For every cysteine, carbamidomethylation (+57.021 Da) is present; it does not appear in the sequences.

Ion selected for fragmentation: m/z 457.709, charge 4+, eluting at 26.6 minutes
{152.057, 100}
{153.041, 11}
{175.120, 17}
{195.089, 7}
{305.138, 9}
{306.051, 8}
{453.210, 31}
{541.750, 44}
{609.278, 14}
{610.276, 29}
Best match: HGQANTHARDEASYDR
Confidence: 0.90
Could also be: none
Modifications: none; Monoisotopic mass: 1826.8044 Da; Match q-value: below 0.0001; Protein match: Phosphoglycerate mutase family protein (SPO3305, Q5LNA7); Location: 9-24; Observed mass: 1826.807 Da
Annotation:
{152.057, 100} "none"
{153.041, 11} "none"
{175.120, 17} "y1"
{195.089, 7} "b2"
{305.138, 9} "b6^2"
{306.051, 8} "none"
{453.210, 31} "y3"
{541.750, 44} "y9^2"
{609.278, 14} "b6"
{610.276, 29} "y10^2"

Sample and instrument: Species in the dataset: Alteromonas macleodii and Ruegeria pomeroyi DSS-3. The protease used was trypsin. The instrument was Orbitrap Fusion.